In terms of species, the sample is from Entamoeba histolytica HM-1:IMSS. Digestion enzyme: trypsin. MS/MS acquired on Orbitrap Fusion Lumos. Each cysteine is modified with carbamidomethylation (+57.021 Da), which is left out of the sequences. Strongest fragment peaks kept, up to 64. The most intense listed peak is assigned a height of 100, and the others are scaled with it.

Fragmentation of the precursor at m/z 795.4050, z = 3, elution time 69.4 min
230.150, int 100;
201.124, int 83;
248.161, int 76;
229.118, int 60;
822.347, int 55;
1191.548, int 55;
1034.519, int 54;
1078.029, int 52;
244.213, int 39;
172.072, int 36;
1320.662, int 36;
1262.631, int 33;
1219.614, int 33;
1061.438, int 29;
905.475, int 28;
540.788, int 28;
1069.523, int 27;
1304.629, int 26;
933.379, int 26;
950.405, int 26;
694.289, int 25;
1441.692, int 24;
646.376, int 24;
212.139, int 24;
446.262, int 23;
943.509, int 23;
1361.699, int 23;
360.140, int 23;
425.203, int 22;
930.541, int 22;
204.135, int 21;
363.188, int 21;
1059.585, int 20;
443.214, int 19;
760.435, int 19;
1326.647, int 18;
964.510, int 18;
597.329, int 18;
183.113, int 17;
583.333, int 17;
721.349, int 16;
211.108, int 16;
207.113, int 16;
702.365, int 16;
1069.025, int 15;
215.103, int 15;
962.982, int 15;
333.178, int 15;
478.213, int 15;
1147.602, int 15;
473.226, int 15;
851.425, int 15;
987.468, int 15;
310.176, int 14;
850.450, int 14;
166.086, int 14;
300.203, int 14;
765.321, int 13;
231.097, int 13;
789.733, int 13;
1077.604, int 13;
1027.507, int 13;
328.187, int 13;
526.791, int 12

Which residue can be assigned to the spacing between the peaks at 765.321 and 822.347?
Difference 57.026, in line with glycine (G) (residue mass 57.021).

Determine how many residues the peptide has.
Peptide length = 21 residues.

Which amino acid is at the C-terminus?
It is lysine (K).

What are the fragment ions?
{"y2 +TK": 248.161, "y3 +D": 363.188, "y4 +D": 478.213, "y6 +SE": 694.289, "y7 +A": 765.321, "y8 +G": 822.347, "y9 +Q": 950.405, "y11 +LQ": 1191.548, "y12 +L": 1304.629, "y13 +H": 1441.692, "y13++": 721.349, "y17++": 962.982, "y18++ +E": 1027.507, "y19++ +T": 1078.029, "b2 +TK": 230.150, "b6": 702.365, "b8 +IQ": 943.509, "b9++ +H": 540.788, "b10++ +L": 597.329, "b19++": 1069.025, "y4-NH3++": 231.097, "y9-NH3": 933.379, "y10-NH3": 1061.438, "y19-NH3++": 1069.523, "b2-H2O": 212.139, "b4-NH3": 443.214, "precursor-NH3+++": 789.733, "TEE internal": 360.140, "TEEI internal": 473.226}

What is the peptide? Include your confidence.
TKTEEIIQHLLQQGASEDDTK
Probability correct: 99%